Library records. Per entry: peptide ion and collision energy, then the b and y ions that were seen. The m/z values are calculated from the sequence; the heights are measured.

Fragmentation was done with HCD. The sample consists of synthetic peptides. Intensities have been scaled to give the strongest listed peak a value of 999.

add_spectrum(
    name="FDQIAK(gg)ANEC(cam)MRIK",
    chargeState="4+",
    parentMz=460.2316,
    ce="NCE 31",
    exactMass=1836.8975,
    Mz=[147.11, 260.20, 263.10, 354.19, 391.16, 416.30, 418.71, 421.88, 445.56, 475.73, 483.26, 504.25, 511.25, 547.34, 575.28, 632.32, 667.84, 707.37, 724.38, 836.41, 950.45, 1021.49],
    y=[340, 60, 350, 90, 559, 140, 70, 60, 180, 350, 50, 150, 999, 220, 280, 579, 699, 360, 470, 210, 210, 230],
    label=["y1", "y2", "b2", "y5(2+)", "b3", "y3", "y6(2+)", "y9(3+)", "y10(3+)", "y7(2+)", "y11(3+)", "b4", "y8(2+)", "y4", "b5", "y9(2+)", "y10(2+)", "y5", "y11(2+)", "y6", "y7", "y8"]
)

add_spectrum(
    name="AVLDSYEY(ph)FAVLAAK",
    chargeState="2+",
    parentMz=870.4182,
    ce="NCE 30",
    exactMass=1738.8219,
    Mz=[147.11, 171.11, 218.15, 284.20, 289.19, 402.27, 501.34, 572.38, 719.45, 962.47, 1091.52, 1254.58, 1341.61, 1456.64],
    y=[240, 999, 170, 140, 579, 809, 240, 160, 190, 430, 809, 729, 509, 280],
    label=["y1", "b2", "y2", "b3", "y3", "y4", "y5", "y6", "y7", "y8", "y9", "y10", "y11", "y12"]
)

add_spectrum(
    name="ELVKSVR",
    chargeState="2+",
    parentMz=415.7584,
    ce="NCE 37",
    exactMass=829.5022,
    Mz=[175.12, 243.13, 245.16, 274.19, 294.70, 361.22, 489.31, 588.38, 701.47],
    y=[599, 230, 50, 100, 80, 669, 999, 679, 60],
    label=["y1", "b2", "y4(2+)", "y2", "y5(2+)", "y3", "y4", "y5", "y6"]
)

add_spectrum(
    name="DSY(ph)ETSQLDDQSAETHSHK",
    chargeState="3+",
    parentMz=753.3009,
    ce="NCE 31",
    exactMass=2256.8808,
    Mz=[147.11, 203.07, 284.17, 446.10, 448.71, 570.26, 575.14, 609.31, 627.77, 684.31, 738.35, 748.34, 791.86, 809.39, 842.38, 896.42, 906.90, 1028.42, 1139.51, 1254.53, 1367.62],
    y=[80, 150, 90, 140, 90, 140, 250, 130, 150, 480, 320, 130, 789, 270, 999, 440, 410, 300, 160, 340, 90],
    label=["y1", "b2", "y2", "b3", "y8(2+)", "y10(2+)", "b4", "y5", "y11(2+)", "y12(2+)", "y6", "y13(2+)", "y14(2+)", "y7", "y15(2+)", "y8", "y16(2+)", "y17(2+)", "y10", "y11", "y12"]
)

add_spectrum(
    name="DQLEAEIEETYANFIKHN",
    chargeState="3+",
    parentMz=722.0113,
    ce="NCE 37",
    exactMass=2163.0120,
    Mz=[133.06, 244.09, 270.12, 357.18, 398.21, 486.22, 503.76, 511.30, 618.80, 658.37, 683.33, 739.87, 772.41, 839.91, 843.45, 1006.51, 1107.56, 1236.60, 1365.64, 1478.73],
    y=[609, 999, 290, 130, 250, 20, 20, 80, 30, 60, 30, 30, 100, 40, 120, 80, 110, 80, 70, 20],
    label=["y1", "b2", "y2", "b3", "y3", "b4", "y8(2+)", "y4", "y10(2+)", "y5", "y11(2+)", "y12(2+)", "y6", "y14(2+)", "y7", "y8", "y9", "y10", "y11", "y12"]
)

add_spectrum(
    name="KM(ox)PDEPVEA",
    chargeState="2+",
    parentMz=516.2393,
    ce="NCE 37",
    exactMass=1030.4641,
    Mz=[219.10, 276.14, 309.13, 357.66, 407.19, 415.22, 488.22, 617.26, 714.31, 813.38],
    y=[80, 110, 50, 60, 10, 20, 90, 999, 60, 160],
    label=["y2", "b2", "b5(2+)", "b6(2+)", "b7(2+)", "y4", "b4", "b5", "b6", "b7"]
)

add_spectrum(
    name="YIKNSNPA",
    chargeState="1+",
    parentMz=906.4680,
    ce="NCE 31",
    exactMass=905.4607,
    Mz=[187.11, 277.15, 519.29, 606.32, 630.32, 720.37, 817.42],
    y=[180, 190, 509, 390, 789, 999, 160],
    label=["y2", "b2", "b4", "b5", "y6", "b6", "b7"]
)

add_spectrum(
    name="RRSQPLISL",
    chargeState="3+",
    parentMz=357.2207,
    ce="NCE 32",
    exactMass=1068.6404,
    Mz=[132.10, 200.62, 219.13, 264.65, 313.18, 369.72, 400.24, 426.26, 469.78, 528.30, 625.35, 738.44],
    y=[410, 20, 220, 410, 420, 999, 30, 220, 40, 30, 50, 130],
    label=["y1", "b3(2+)", "y2", "b4(2+)", "b5(2+)", "b6(2+)", "b3", "b7(2+)", "b8(2+)", "b4", "b5", "b6"]
)

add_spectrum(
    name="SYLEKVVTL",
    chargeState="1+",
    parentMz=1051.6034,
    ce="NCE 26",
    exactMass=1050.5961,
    Mz=[251.10, 364.19, 493.23, 559.38, 621.32, 688.42, 720.39, 819.46, 920.51],
    y=[70, 100, 270, 80, 210, 50, 999, 889, 340],
    label=["b2", "b3", "b4", "y5", "b5", "y6", "b6", "b7", "b8"]
)

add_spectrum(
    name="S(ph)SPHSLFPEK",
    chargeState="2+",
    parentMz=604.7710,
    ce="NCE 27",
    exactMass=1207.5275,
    Mz=[147.11, 276.16, 373.21, 429.23, 477.76, 520.28, 521.27, 633.36, 720.39, 836.33, 857.45, 954.50],
    y=[390, 100, 709, 180, 999, 270, 180, 80, 400, 140, 939, 70],
    label=["y1", "y2", "y3", "y7(2+)", "y8(2+)", "y4", "y9(2+)", "y5", "y6", "b7", "y7", "y8"]
)

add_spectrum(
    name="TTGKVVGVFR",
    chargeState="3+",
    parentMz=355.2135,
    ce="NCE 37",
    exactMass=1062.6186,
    Mz=[175.12, 203.10, 322.19, 388.22, 421.26, 478.28, 487.29, 577.35, 676.41, 804.51, 861.53],
    y=[400, 70, 350, 20, 110, 979, 60, 999, 729, 40, 30],
    label=["y1", "b2", "y2", "b4", "y3", "y4", "b5", "y5", "y6", "y7", "y8"]
)

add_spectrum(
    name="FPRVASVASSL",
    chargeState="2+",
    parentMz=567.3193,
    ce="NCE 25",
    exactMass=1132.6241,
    Mz=[132.10, 219.13, 306.17, 377.20, 379.22, 401.23, 414.74, 458.26, 476.27, 493.79, 500.30, 501.77, 563.30, 571.34, 658.37, 757.44, 828.47, 889.51, 915.50, 986.56, 1002.54],
    y=[210, 879, 320, 100, 80, 40, 200, 220, 30, 20, 30, 130, 30, 100, 110, 539, 999, 20, 789, 20, 230],
    label=["y1", "y2", "y3", "y4", "b7(2+)", "b3", "b8(2+)", "b9(2+)", "y5", "y10(2+)", "b4", "b10(2+)", "y6", "b5", "b6", "b7", "b8", "y9", "b9", "y10", "b10"]
)

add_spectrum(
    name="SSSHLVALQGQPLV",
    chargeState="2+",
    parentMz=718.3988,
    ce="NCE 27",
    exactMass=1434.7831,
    Mz=[231.17, 328.22, 398.22, 399.16, 456.28, 462.25, 490.76, 512.25, 513.30, 554.79, 603.32, 611.31, 641.36, 659.86, 682.35, 754.45, 795.44, 825.48, 923.49, 980.52, 1108.57],
    y=[60, 999, 10, 20, 10, 90, 50, 100, 10, 130, 150, 210, 40, 40, 200, 20, 220, 20, 180, 80, 699],
    label=["y2", "y3", "b8(2+)", "b4", "y4", "b9(2+)", "b10(2+)", "b5", "y5", "b11(2+)", "b12(2+)", "b6", "y6", "b13(2+)", "b7", "y7", "b8", "y8", "b9", "b10", "b11"]
)

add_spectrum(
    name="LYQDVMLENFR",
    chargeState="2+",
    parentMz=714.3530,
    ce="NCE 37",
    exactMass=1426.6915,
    Mz=[175.12, 277.15, 322.19, 405.21, 436.23, 520.24, 565.27, 678.36, 809.40, 908.47, 1023.49, 1151.55, 1314.61],
    y=[290, 150, 120, 50, 370, 70, 380, 569, 999, 709, 799, 490, 70],
    label=["y1", "b2", "y2", "b3", "y3", "b4", "y4", "y5", "y6", "y7", "y8", "y9", "y10"]
)